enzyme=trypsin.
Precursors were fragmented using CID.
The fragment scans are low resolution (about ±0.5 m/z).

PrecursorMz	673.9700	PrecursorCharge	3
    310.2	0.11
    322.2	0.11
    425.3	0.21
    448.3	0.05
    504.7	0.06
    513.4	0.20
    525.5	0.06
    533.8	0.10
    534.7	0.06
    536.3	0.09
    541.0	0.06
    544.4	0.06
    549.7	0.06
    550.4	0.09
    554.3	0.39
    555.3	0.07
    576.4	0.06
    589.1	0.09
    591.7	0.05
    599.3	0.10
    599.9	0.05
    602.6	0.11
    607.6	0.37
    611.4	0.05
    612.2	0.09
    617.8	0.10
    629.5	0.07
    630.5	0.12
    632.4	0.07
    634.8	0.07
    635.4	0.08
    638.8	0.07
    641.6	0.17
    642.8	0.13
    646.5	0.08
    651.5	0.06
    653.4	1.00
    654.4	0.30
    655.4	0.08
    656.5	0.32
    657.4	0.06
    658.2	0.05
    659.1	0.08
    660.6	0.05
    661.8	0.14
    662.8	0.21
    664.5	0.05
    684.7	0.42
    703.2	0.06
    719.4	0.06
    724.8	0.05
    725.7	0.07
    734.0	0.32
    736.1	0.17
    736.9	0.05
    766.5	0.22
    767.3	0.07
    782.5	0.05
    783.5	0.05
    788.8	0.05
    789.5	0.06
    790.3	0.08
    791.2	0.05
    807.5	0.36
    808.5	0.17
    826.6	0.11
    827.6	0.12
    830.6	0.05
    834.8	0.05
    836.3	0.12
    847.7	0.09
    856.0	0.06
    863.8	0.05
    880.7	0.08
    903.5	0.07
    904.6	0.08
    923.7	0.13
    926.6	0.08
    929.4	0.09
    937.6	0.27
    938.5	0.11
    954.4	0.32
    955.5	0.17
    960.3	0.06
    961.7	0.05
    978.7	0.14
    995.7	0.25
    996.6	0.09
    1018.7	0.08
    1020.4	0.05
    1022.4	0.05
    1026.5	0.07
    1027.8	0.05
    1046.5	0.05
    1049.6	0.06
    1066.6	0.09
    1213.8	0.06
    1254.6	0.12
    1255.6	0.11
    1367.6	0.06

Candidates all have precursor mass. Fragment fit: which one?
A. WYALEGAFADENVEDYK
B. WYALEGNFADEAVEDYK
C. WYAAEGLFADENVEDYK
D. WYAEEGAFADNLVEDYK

WYAEEGAFADNLVEDYK (D). Matched b and y ions: 12 for A, 10 for B, 10 for C and 19 for D.

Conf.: 99%
Matched peaks:
310.2 → y2
322.2 → a2
425.3 → y3
513.4 → b9 2+
533.8 → y9 2+
536.3 → y4-H2O
550.4 → b4
554.3 → y4
555.3 → y4 M+1
607.6 → y10 2+
635.4 → y5-H2O
653.4 → y5
654.4 → y5 M+1
684.7 → b12 2+
734.0 → b13 2+
736.1 → y13 2+
766.5 → y6
767.3 → y6 M+1
807.5 → b7
808.5 → b7 M+1
836.3 → y15 2+
856.0 → b15 2+
937.6 → b16 2+
954.4 → b8
955.5 → b8 M+1
1066.6 → y9
1254.6 → b11
1255.6 → b11 M+1
1367.6 → b12